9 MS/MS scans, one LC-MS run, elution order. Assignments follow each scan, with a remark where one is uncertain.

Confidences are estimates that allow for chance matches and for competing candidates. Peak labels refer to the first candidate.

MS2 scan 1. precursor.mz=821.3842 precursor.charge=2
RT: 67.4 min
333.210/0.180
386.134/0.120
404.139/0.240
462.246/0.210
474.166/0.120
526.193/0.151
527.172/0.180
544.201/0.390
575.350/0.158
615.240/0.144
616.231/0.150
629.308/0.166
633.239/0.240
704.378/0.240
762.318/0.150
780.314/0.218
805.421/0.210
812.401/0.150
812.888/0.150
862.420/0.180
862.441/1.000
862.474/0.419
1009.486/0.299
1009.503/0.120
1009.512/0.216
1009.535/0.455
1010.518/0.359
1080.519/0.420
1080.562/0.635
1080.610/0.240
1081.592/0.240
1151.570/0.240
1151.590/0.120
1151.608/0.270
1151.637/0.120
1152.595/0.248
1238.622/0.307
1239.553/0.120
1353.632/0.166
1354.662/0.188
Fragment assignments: 862.44 is y8, 1080.56 is y10, 544.20 is b6-H2O, 1238.62 is y12, 704.38 is y6, 404.14 is b4, 633.24 is b7, 780.31 is b8, 1009.51 is y9, 462.25 is y4, 805.42 is y7, 333.21 is y3, 1353.63 is y13, 575.35 is y5, 616.23 is b7-NH3, 762.32 is b8-H2O, 615.24 is b7-H2O, 386.13 is b4-H2O, 1151.59 is y11
What it could be: {"SSNDSAAFGTEIESVK": "99%"}
Precursor mass error: +0.5 ppm
Explained intensity: 51%
Backbone bonds with an ion: 11 of 15
Order not shown by the fragments: S1-N3, S14-K16

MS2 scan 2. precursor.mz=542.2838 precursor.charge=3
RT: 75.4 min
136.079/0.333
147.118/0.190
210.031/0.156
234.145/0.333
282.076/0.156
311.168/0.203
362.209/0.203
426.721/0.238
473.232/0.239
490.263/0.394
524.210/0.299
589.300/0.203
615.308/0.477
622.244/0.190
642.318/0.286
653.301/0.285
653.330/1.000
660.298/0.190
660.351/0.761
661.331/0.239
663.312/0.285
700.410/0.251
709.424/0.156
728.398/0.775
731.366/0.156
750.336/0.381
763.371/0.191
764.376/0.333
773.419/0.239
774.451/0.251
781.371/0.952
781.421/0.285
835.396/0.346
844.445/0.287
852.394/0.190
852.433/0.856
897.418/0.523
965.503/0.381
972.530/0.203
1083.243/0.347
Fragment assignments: 653.33 is y5, 781.37 is y6, 852.43 is y7, 660.35 is b6, 490.26 is y4, 965.50 is y8, 835.40 is y7-NH3, 234.15 is y2, 844.45 is b8, 642.32 is b6-H2O, 473.23 is y4-NH3, 773.42 is b7, 426.72 is y7^2, 362.21 is y3, 589.30 is b5, 972.53 is b9, 763.37 is y6-H2O, 709.42 is b7-CH4SO
What it could be: {"IQLM(+15.99)SALAQYQQSK": "99%"}
Precursor mass error: +0.3 ppm
Explained intensity: 53%
Backbone bonds with an ion: 8 of 13
Order not shown by the fragments: I1-S5, S13-K14

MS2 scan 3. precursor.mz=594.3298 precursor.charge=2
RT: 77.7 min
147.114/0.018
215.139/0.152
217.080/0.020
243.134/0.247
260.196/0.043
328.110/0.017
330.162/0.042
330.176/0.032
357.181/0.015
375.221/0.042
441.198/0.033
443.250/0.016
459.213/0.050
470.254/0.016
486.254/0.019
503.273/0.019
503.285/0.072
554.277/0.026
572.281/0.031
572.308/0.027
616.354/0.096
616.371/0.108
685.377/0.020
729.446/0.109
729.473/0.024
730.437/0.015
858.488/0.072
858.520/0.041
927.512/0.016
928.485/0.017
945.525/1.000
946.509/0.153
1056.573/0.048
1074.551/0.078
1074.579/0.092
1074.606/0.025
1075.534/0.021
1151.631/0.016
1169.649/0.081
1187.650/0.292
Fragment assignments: 945.53 is y8, 1187.65 is precursor, 243.13 is b2, 215.14 is a2, 729.45 is y6, 616.37 is y5, 1074.58 is y9, 503.29 is y4, 858.49 is y7, 459.21 is b4, 1056.57 is y9-H2O, 260.20 is y2, 330.16 is b3, 375.22 is y3, 441.20 is b4-H2O, 572.28 is b5, 554.28 is b5-H2O, 685.38 is b6, 217.08 is int. ES, 486.25 is y4-NH3, 147.11 is y1, 928.49 is y8-NH3, 927.51 is y8-H2O, 443.25 is int. SEII
What it could be: {"IESEIIQDLK": "99%"}
Precursor mass error: +0.4 ppm
Explained intensity: 79%
Backbone bonds with an ion: 9 of 9
Order not shown by the fragments: none

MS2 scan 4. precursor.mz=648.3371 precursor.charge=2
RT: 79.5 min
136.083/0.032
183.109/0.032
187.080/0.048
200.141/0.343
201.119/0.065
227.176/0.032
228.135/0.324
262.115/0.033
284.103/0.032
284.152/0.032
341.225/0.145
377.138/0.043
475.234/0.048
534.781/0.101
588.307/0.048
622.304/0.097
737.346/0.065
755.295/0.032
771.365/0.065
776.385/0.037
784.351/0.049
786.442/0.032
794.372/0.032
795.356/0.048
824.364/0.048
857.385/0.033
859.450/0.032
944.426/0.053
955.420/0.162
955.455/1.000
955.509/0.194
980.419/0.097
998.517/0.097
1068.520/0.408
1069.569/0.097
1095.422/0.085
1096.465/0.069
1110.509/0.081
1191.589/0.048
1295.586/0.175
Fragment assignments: 955.46 is y8, 1068.52 is y9, 200.14 is a2, 228.14 is b2, 534.78 is y9^2, 771.37 is y6, 227.18 is int. IL
What it could be: {"NILPSC(+57.02)LSTYK": "85%"}
Precursor mass error: +0.4 ppm
Explained intensity: 51%
Backbone bonds with an ion: 3 of 10
Order not shown by the fragments: N1-I2, P4-S5, C6-K11

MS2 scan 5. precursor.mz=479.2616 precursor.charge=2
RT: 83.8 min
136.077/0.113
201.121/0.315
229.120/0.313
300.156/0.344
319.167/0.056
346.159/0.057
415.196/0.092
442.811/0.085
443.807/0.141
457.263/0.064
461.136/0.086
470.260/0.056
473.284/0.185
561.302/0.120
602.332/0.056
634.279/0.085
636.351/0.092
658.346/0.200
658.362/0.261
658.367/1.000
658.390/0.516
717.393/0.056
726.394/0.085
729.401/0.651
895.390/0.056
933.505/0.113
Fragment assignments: 658.37 is y5, 729.40 is y6, 300.16 is b3, 201.12 is a2, 229.12 is b2, 457.26 is y3-NH3, 470.26 is precursor-H2O^2
What it could be: {"DLAPSWIR": "80%"}

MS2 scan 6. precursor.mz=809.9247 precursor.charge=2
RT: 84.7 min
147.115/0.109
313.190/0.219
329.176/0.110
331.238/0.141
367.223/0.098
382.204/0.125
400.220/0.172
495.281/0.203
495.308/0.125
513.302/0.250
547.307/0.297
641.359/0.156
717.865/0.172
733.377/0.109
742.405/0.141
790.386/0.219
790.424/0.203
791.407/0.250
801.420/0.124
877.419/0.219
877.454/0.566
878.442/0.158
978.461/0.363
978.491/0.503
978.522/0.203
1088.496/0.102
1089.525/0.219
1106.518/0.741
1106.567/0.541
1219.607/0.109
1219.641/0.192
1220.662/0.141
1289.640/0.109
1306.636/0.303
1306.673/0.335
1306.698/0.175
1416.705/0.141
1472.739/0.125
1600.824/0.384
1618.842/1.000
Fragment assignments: 1618.84 is precursor, 877.45 is y8, 1106.57 is y10, 978.49 is y9, 1306.67 is y12, 547.31 is y5, 513.30 is b5, 313.19 is b3, 1089.53 is y10-NH3, 790.42 is y7, 1219.64 is y11, 717.87 is y13^2, 400.22 is b4, 641.36 is b6, 742.41 is b7, 1416.71 is y13-H2O, 331.24 is y3, 382.20 is b4-H2O, 1472.74 is b14, 801.42 is precursor-NH3^2, 147.12 is y1, 733.38 is y6, 1289.64 is y12-NH3
What it could be: {"LAQSLQTSGWSELAK": "99%"}
Precursor mass error: -0.9 ppm
Explained intensity: 60%
Backbone bonds with an ion: 11 of 14
Order not shown by the fragments: L1-A2, S11-E12, L13-A14

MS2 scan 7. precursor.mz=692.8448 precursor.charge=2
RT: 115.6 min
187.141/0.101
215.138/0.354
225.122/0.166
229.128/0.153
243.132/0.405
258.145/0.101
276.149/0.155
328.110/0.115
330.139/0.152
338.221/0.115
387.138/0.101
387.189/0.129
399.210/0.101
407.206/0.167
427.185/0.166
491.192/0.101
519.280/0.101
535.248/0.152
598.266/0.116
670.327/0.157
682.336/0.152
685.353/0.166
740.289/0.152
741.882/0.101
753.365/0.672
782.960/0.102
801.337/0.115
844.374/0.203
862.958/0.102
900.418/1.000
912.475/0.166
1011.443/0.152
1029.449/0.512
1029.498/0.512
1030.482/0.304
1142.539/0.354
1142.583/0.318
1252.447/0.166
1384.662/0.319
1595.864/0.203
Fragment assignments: 900.42 is y7, 1029.45 is y8, 243.13 is b2, 215.14 is a2, 1142.54 is y9, 1384.66 is precursor, 225.12 is b2-H2O, 685.35 is b6-H2O, 276.15 is y2, 535.25 is y4, 1011.44 is y8-H2O, 258.15 is y2-H2O
What it could be: {"ELIEFAFQMEK": "99%"}
Precursor mass error: +0.4 ppm
Explained intensity: 43%
Backbone bonds with an ion: 5 of 10
Order not shown by the fragments: E1-L2, F5-F7, Q8-M9, E10-K11

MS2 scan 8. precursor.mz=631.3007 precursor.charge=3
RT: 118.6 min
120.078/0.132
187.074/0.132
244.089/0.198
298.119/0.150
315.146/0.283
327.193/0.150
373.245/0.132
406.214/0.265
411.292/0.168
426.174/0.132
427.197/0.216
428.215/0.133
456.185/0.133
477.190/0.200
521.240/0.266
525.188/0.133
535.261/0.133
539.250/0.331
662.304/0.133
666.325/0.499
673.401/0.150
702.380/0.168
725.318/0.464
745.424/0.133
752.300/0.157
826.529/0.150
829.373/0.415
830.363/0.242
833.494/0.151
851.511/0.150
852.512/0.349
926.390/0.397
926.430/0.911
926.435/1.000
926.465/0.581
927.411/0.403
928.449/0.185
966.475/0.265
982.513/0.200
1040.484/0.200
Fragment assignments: 926.43 is y8, 666.33 is y6, 725.32 is b6, 829.37 is y7, 539.25 is b5, 521.24 is b5-H2O, 966.48 is b8, 428.22 is int. LADQ
What it could be: {"(-17.03)-QLADQWQIPYMETSAK": "90%"}
Precursor mass error: -1.0 ppm
Explained intensity: 31%
Backbone bonds with an ion: 5 of 15
Order not shown by the fragments: Q1-Q5, Q7-I8, M11-K16

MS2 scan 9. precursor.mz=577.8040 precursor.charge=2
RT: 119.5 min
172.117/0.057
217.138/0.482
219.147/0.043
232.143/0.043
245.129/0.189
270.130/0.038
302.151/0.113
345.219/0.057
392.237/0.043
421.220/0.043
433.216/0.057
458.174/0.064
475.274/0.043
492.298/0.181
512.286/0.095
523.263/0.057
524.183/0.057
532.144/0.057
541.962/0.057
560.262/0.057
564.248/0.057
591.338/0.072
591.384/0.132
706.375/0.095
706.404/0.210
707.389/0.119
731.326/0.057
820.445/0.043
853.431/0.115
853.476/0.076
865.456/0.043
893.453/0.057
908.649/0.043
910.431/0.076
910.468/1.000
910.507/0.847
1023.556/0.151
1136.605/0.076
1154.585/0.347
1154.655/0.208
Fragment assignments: 910.47 is y8, 217.14 is a2, 245.13 is b2, 492.30 is y4, 1023.56 is y9, 302.15 is b3, 512.29 is y9^2, 706.38 is y6, 345.22 is y3, 564.25 is b5, 893.45 is y8-NH3, 232.14 is y2, 475.27 is y4-NH3
What it could be: {"MIGFDVFLGR": "99%"}
Precursor mass error: -1.7 ppm
Explained intensity: 45%
Backbone bonds with an ion: 8 of 9
Order not shown by the fragments: G9-R10

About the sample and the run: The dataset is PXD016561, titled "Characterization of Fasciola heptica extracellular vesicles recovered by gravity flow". Sample organism: Fasciola hepatica. Experimental condition: material: extracellular vesicles from excretory-secretory products; time: adult stage, 5 h culture; extract: gravity flow dialysis isolation. Protease for the digest: trypsin.